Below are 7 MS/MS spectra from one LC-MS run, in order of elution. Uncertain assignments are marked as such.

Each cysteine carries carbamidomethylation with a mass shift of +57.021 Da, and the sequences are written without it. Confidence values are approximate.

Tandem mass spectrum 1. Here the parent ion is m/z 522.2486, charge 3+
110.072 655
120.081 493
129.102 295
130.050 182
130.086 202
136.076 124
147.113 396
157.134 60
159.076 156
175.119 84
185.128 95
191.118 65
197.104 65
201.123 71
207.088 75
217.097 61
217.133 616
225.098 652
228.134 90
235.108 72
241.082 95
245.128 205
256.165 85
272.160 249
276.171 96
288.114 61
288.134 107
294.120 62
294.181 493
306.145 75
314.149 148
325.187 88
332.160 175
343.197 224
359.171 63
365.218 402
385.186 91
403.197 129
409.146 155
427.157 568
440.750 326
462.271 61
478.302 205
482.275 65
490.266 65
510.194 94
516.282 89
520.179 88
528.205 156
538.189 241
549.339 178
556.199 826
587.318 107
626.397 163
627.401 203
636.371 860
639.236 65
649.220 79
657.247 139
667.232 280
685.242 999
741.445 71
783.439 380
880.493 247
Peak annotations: no assignments
Call: not identified
Neutral mass: 1563.724 Da

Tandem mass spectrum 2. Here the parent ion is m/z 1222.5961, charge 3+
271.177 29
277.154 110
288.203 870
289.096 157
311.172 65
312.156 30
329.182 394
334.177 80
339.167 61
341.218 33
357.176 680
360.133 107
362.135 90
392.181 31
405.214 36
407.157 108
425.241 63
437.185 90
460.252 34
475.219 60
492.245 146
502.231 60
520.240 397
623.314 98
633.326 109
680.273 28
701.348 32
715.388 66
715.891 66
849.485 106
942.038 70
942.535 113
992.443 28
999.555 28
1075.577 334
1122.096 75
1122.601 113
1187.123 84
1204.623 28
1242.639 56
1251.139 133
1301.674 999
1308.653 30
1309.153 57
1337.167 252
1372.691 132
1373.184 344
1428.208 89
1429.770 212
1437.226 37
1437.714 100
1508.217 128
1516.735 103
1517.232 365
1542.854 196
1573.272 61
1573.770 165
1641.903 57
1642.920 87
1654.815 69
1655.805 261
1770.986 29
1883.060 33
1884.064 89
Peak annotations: {"288.20": "y2+ +LR", "460.25": "y4+ +GD", "623.31": "y5+ +Y", "312.16": "y5++", "849.49": "y7+ +LI", "425.24": "y7++", "1075.58": "y9+ +PE", "1204.62": "y10+ +E", "1301.67": "y11+ +P", "1429.77": "y12+ +K", "715.39": "y12++", "1542.85": "y13+ +L", "1641.90": "y14+ +V", "1883.06": "y16+ +LQ", "942.04": "y16++", "999.56": "y17++ +D", "1122.10": "y20++ +SSA", "1251.14": "y22++ +EE", "1308.65": "y23++ +D", "1337.17": "y24++ +G", "1372.69": "y25++ +A", "1516.74": "y27++ +CQ", "1573.27": "y28++ +I", "1654.82": "y29++ +Y", "357.18": "b4+", "520.24": "b5+ +Y", "633.33": "b6+ +I", "992.44": "b9+ +CQA", "271.18": "y2-NH3+", "1242.64": "y22-NH3++", "1428.21": "y26-NH3++", "1508.22": "y27-NH3++", "339.17": "b4-H2O+", "502.23": "b5-H2O+", "329.18": "a4+", "492.25": "a5+", "277.15": "IY internal", "289.10": "CQ internal", "334.18": "GIY internal", "341.22": "LQV internal", "360.13": "CQA internal", "405.21": "AGIY internal", "437.19": "YIC internal", "715.89": "y12++ isotope", "942.54": "y16++ isotope", "1122.60": "y20++ isotope", "1309.15": "y23++ isotope", "1373.18": "y25++ isotope", "1517.23": "y27++ isotope", "1573.77": "y28++ isotope", "1642.92": "y14+ isotope", "1884.06": "y16+ isotope"}
Call: DAGIYICQAGDEESSADLQVLKPEPELIYGDLR isolated at M+1 (98%)
Modified residues: only the fixed ones
Neutral mass: 3664.766 Da (M+1 peak)
Residues the ladder does not order: D1-I4, C7-Q8, S14-A16, L18-Q19, P25-E26, G30-D31, L32-R33

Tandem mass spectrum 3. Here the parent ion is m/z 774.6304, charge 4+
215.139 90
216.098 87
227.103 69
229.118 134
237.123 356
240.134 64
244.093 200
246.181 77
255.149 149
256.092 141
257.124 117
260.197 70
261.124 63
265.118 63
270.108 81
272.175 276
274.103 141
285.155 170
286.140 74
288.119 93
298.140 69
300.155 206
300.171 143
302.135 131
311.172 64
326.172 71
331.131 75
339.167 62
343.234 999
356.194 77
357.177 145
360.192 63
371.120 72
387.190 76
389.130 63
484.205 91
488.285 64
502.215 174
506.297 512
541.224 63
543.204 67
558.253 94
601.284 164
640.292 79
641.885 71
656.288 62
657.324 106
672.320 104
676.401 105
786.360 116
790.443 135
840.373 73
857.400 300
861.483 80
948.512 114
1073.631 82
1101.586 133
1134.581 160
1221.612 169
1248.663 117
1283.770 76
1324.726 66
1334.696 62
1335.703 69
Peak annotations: {"246.18": "y2+ +VK", "343.23": "y3+ +P", "506.30": "y4+ +Y", "676.40": "y6+ +GL", "790.44": "y7+ +N", "861.48": "y8+ +A", "948.51": "y9+ +S", "1134.58": "y11+ +GE", "1221.61": "y12+ +S", "1334.70": "y13+ +L", "300.16": "b3+ +AEV", "387.19": "b4+ +S", "502.22": "b5+ +D", "601.28": "b6+ +V", "672.32": "b7+ +A", "786.36": "b8+ +N", "857.40": "b9+ +A", "488.29": "y4-H2O+", "484.21": "b5-H2O+", "840.37": "b9-NH3+", "229.12": "EV internal", "256.09": "DGT-H2O internal", "257.12": "ANA internal", "261.12": "YP internal", "270.11": "TDA-H2O internal", "274.10": "DGT internal", "285.16": "VAN internal", "286.14": "DVA internal", "288.12": "TDA internal", "302.14": "VSD internal", "356.19": "VANA internal", "360.19": "YPV internal", "389.13": "DGTD internal", "1335.70": "y13+ isotope"}
Call: AEVSDVANAVLDGTDATMLSGESANGLYPVK isolated at M+1 (99%)
Modified residues: none
Neutral mass: 3094.492 Da (M+1 peak)
Residues the ladder does not order: A1-V3, V10-M18, G21-E22, G26-L27, V30-K31

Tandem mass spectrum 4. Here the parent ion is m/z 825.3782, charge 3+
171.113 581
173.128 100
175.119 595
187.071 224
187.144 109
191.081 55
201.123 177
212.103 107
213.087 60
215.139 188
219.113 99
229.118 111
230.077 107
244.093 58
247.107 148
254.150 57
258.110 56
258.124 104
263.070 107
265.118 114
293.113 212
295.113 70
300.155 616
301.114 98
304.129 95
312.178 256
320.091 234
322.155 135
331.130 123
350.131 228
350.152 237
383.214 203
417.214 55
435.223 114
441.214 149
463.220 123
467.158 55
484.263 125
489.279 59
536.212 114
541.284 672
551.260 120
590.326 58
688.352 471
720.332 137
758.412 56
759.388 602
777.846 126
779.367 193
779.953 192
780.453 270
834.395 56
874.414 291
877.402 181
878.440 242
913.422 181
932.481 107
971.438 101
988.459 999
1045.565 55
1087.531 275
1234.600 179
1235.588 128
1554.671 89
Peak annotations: {"175.12": "y1+ +R", "312.18": "y2+ +H", "383.21": "y3+ +A", "484.26": "y4+ +T", "541.28": "y5+ +G", "688.35": "y6+ +F", "759.39": "y7+ +A", "874.41": "y8+ +D", "988.46": "y9+ +N", "1087.53": "y10+ +V", "1234.60": "y11+ +F", "877.40": "y16++", "171.11": "b2+ +LG", "300.16": "b3+ +E", "463.22": "b4+ +Y", "720.33": "b6+ +WA", "971.44": "y9-NH3+", "435.22": "a4+", "173.13": "SL-CO internal", "187.07": "GE internal", "201.12": "SL internal", "219.11": "AF internal", "230.08": "ND internal", "258.12": "WA internal", "263.07": "DM[+15.9949] internal", "265.12": "EY-CO internal", "293.11": "EY internal", "295.11": "M[+15.9949]F internal", "301.11": "NDA internal", "320.09": "GDM[+15.9949] internal", "322.16": "YW-CO internal", "350.15": "YW internal", "467.16": "GDM[+15.9949]F internal", "536.21": "GEYW internal"}
Call: LGEYWASLGDM[+15.9949]FVNDAFGTAHR isolated at M+1 (45%); other (55%)
Neutral mass: 2473.113 Da (M+1 peak)

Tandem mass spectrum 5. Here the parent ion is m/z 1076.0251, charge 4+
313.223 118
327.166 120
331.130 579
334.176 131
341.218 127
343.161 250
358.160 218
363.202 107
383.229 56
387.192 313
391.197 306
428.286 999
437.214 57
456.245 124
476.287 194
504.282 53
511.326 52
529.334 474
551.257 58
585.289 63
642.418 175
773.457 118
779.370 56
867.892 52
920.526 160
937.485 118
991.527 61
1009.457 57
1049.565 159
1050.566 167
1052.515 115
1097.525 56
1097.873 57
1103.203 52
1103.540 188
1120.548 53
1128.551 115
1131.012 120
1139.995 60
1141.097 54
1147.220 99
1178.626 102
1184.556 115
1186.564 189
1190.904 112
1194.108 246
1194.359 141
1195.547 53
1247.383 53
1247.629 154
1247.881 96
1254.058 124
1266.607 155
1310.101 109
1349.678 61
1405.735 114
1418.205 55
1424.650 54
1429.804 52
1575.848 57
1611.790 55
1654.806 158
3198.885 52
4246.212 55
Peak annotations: {"428.29": "y4+", "529.33": "y5+ +T", "642.42": "y6+ +I", "773.46": "y7+ +M", "920.53": "y8+ +F", "1049.57": "y9+ +E", "1405.74": "y12+ +DIQ", "1575.85": "y14+ +GI", "1128.55": "y21++", "1103.20": "y30+++", "334.18": "b3+ +YLG", "391.20": "b4+ +G", "504.28": "b5+ +I", "313.22": "y3-H2O+", "511.33": "y5-H2O+", "363.20": "a4+", "476.29": "a5+", "327.17": "PQT internal", "341.22": "LGGI internal", "343.16": "GGID internal", "358.16": "DLE internal", "383.23": "TPIA internal", "1050.57": "y9+ isotope", "1103.54": "y30+++ isotope"}
Call: YLGGIDLEMPQTFHNVIN[+0.9840]GGEHADNGIDIQEFMITPIAK isolated at M+2 (65%); YLGGIDLEMPQTFHN[+0.9840]VINGGEHADNGIDIQEFMITPIAK isolated at M+2 (15%); other (20%)
Neutral mass: 4300.071 Da (M+2 peak)

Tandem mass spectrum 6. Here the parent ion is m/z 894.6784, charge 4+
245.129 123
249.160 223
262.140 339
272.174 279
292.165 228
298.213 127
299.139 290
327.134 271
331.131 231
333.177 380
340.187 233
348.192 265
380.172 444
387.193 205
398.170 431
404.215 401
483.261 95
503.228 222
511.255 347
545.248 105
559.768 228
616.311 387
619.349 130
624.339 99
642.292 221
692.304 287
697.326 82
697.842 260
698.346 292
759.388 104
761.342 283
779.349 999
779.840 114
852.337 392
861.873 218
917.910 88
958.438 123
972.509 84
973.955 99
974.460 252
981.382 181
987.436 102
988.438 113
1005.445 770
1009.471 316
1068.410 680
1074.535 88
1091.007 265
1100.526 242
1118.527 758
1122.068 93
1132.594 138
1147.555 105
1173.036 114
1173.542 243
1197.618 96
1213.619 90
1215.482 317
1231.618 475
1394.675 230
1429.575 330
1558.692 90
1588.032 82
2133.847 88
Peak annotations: {"262.14": "y2+ +DK", "333.18": "y3+ +A", "404.22": "y4+ +A", "692.30": "y6+ +CQ", "852.34": "y7+ +C", "981.38": "y8+ +E", "1068.41": "y9+ +S", "1215.48": "y10+ +F", "1429.58": "y12+ +DV", "973.96": "y16++", "1009.47": "y17++ +A", "1091.01": "y18++ +Y", "545.25": "b4+", "779.35": "b6+ +YA", "1005.45": "b8+ +PE", "503.23": "b8++", "1118.53": "b9+ +L", "559.77": "b9++", "1231.62": "b10+ +L", "616.31": "b10++", "1394.68": "b11+ +Y", "697.84": "b11++", "387.19": "y4-NH3+", "380.17": "b3-H2O+", "761.34": "b6-H2O+", "987.44": "b8-H2O+", "1100.53": "b9-H2O+", "1213.62": "b10-H2O+", "1122.07": "b18-H2O++", "292.17": "YK internal", "298.21": "AII internal", "299.14": "YY-CO internal", "327.13": "YY internal", "340.19": "PEL internal", "348.19": "YAI internal", "398.17": "YYA internal", "511.26": "LYYA internal", "642.29": "PYFYA internal", "698.35": "b11++ isotope", "974.46": "y16++ isotope", "988.44": "b8-H2O+ isotope"}
Call: HPYFYAPELLYYAIIYKDVFSECCQAADK isolated at M+1 (99%)
Modified residues: only the fixed ones
Neutral mass: 3574.684 Da (M+1 peak)
Residues the ladder does not order: H1-F4, Y5-A6, P7-E8, I14-K17, D18-V19, C24-Q25, D28-K29

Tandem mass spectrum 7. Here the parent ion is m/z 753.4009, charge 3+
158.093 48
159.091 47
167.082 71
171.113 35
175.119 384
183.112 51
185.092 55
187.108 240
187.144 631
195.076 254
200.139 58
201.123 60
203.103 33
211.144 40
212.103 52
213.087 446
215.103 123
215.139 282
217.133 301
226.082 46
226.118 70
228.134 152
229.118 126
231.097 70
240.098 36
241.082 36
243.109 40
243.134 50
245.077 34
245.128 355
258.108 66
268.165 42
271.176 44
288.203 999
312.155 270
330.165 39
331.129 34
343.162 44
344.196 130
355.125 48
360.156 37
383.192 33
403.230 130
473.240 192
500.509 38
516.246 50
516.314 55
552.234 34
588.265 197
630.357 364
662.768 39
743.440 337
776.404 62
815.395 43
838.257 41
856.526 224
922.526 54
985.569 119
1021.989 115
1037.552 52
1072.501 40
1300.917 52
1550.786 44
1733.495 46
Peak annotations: {"175.12": "y1+ +R", "288.20": "y2+ +L", "403.23": "y3+ +D", "516.31": "y4+ +I", "630.36": "y5+ +N", "743.44": "y6+ +L", "856.53": "y7+ +I", "985.57": "y8+ +E", "231.10": "b2+ +ET", "330.17": "b3+ +V", "158.09": "y1-NH3+", "271.18": "y2-NH3+", "213.09": "b2-H2O+", "312.16": "b3-H2O+", "203.10": "a2+", "183.11": "TV-H2O internal", "200.14": "LN-CO internal", "201.12": "TV internal", "215.14": "EI-CO internal", "217.13": "PF-CO internal", "228.13": "LN internal", "229.12": "VE internal", "240.10": "QE-H2O internal", "243.11": "NQ internal", "243.13": "EI internal", "245.08": "ED internal", "245.13": "PF internal", "258.11": "QE internal", "343.16": "DLN internal", "344.20": "VPF internal", "473.24": "PFVE internal", "588.27": "PFVED internal"}
Call: ETVPFVEDLNQEILNIDLR isolated at M+1 (95%)
Modified residues: none
Neutral mass: 2257.181 Da (M+1 peak)
Residues the ladder does not order: E1-T2, P4-Q11

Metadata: The proteins were cleaved with trypsin. Instrument: Q Exactive (fragmentation by HCD).